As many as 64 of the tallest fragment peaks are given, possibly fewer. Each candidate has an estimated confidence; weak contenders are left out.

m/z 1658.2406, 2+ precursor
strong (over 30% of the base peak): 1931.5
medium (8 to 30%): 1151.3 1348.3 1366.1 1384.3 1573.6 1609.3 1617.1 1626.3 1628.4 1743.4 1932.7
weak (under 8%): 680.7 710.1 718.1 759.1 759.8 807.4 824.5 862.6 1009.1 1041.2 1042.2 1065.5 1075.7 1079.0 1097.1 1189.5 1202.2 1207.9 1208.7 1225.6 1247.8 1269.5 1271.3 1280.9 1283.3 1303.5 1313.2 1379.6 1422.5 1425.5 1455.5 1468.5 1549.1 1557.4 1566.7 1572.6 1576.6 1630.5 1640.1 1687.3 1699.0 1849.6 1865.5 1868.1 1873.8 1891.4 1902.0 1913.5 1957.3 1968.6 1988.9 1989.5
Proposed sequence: AM(ox)FESQSEDELTPFDM(ox)SIQC(cam)IQSVYISK [very likely, 90%]
Modifications: oxidation on M2, oxidation on M16 and carbamidomethylation on C20
Elemental formula: C142H219N33O52S3
Calculated monoisotopic mass: 3314.4669 Da
Intensity explained: 45%
Backbone bonds with an ion: 9 of 27
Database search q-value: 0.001
Protein match: X-ray repair cross-complementing protein 6 (XRCC6, P12956)
Taxon: Homo sapiens
Residues whose order the peaks leave open: A1-M2, F3-Q6, S7-D9, E10-L11, P13-F14, S17-I18, Q19-K28
What each peak is: b6 (710.1), b9 (1041.2), b9 iso1 (1042.2), y10 (1225.6), b11 (1283.3), y22^2 (1303.5), b12-H2O (1366.1), b12 (1384.3), y12 (1425.5), y26^2 (1549.1), y13 (1572.6), b14 (1628.4), b15 (1743.4), y16 (1931.5), y16 iso1 (1932.7)

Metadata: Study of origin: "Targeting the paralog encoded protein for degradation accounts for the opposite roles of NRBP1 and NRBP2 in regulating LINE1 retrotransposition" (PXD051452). The sample was obtained from Homo sapiens. The proteins underwent trypsin digestion. Fragment tolerance: 0.5 m/z.